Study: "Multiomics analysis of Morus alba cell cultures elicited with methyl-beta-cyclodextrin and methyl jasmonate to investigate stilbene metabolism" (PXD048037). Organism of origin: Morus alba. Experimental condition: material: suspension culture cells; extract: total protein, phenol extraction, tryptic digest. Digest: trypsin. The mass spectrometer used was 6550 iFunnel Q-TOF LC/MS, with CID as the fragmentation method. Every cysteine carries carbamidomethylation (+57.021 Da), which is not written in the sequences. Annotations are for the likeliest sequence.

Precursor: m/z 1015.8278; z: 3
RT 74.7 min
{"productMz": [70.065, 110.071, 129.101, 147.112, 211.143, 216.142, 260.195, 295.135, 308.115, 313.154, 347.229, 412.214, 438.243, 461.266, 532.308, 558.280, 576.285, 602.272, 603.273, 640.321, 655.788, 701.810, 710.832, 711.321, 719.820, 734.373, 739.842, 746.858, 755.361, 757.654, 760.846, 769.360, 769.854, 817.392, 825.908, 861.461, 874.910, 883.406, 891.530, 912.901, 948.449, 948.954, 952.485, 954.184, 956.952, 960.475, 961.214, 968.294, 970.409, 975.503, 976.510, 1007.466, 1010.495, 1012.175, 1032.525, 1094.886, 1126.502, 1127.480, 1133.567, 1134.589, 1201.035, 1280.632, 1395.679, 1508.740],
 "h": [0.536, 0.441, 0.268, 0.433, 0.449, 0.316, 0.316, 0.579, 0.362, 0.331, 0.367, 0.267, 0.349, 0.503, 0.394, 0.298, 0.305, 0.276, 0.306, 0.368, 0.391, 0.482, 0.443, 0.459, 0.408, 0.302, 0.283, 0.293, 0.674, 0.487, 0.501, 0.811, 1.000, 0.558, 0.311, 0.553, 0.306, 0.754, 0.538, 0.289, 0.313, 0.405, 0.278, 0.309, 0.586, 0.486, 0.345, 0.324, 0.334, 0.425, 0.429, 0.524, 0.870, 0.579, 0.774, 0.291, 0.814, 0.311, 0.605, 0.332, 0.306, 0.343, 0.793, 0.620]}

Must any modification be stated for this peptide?
No, none to report.

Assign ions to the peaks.
y1 +K (147.112); y2 +L (260.195); y3 +S (347.229); y4 +N (461.266); y5 +A (532.308); y8 +SEL (861.461); y9 +N (975.503); y10 +G (1032.525); y11 +T (1133.567); y12 +F (1280.632); y13 +D (1395.679); y14 +L (1508.740); y18++ (960.475); b11 (1126.502); b13++ +PS (655.788); b14++ +Q (719.820); b15++ +V (769.360); b16++ +L (825.908); b17++ +D (883.406); b18++ +F (956.952); b19++ +T (1007.466); b23++ (1201.035); y11-H2O++ (558.280); b12-H2O++ (603.273); b14-NH3++ (711.321); b15-NH3++ (760.846); b16-NH3++ (817.392); b17-NH3++ (874.910); b18-NH3++ (948.449); a2 (129.101); internal PSQV (412.214); imm P (70.065); imm H (110.071); b18-NH3++ 13C (948.954); y9 13C (976.510)

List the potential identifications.
#1 GVAADLSHCNTPSQVLDFTGNSELANSLK [0.99]